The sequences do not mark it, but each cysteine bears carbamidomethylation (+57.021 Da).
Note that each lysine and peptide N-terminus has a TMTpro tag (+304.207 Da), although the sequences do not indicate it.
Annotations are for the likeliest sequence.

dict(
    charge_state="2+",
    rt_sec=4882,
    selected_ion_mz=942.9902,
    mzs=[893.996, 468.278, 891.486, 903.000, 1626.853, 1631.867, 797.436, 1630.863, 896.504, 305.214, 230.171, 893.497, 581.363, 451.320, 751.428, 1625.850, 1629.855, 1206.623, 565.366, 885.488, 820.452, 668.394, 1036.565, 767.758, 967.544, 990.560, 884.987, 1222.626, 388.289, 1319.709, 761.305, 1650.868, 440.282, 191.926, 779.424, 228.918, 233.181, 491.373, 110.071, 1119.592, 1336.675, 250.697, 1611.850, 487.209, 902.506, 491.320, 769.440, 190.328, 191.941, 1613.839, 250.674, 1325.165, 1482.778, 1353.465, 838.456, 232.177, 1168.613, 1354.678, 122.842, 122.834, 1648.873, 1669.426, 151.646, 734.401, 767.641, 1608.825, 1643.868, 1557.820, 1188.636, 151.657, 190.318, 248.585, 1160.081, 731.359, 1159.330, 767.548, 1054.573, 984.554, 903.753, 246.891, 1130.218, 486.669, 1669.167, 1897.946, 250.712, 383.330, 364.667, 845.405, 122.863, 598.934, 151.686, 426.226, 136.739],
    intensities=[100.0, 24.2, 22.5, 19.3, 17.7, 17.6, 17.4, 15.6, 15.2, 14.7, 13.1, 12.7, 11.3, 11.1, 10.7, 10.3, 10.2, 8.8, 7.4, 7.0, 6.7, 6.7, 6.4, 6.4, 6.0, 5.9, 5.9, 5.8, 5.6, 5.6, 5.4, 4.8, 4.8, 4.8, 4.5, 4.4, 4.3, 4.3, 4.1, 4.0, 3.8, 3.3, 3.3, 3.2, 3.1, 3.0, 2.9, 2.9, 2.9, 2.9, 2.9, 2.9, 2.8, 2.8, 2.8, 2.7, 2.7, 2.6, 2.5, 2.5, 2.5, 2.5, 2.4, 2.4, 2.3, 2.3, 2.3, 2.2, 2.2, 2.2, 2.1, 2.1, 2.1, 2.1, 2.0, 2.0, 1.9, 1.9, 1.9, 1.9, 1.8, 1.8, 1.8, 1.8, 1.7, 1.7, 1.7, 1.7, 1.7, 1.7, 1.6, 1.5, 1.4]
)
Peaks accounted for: y_1 +K = 451.320, y_2 +N = 565.366, y_4 +GE = 751.428, b_1 +Y = 468.278, b_2 +L = 581.363, b_3 +S = 668.394, b_4 +E = 797.436, b_5 +V = 896.504, b_6 +A = 967.544, y_4-NH3 = 734.401, y_5-H3PO4 = 820.452, y_6-H3PO4 = 891.486, y_7-H3PO4 = 990.560, y_8-H3PO4 = 1119.592, y_9-H3PO4 = 1206.623, y_10-H3PO4 = 1319.709, b_4-H2O = 779.424, b_7-H3PO4 = 1036.565, b_9-H3PO4 = 1222.626, b_10-H3PO4 = 1336.675, a_1 = 440.282, a_4 = 769.440, p-H3PO4²⁺ = 893.996, tag ion = 305.214
Suggested sequence: YLSEVAS(+79.97)GENK
ID confidence: secure, 99%
Precursor error: +7.0 ppm; Matched intensity: 52%; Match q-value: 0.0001; Protein: 14-3-3 protein beta/alpha (Ywhab, Q9CQV8); Taxon: Mus musculus; Order not fixed by the main ion series: G8-E9

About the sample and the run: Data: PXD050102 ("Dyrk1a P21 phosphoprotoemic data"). The sample derives from Mus musculus. The peptides result from digestion with trypsin. Instrument: Orbitrap Fusion; fragmentation: HCD.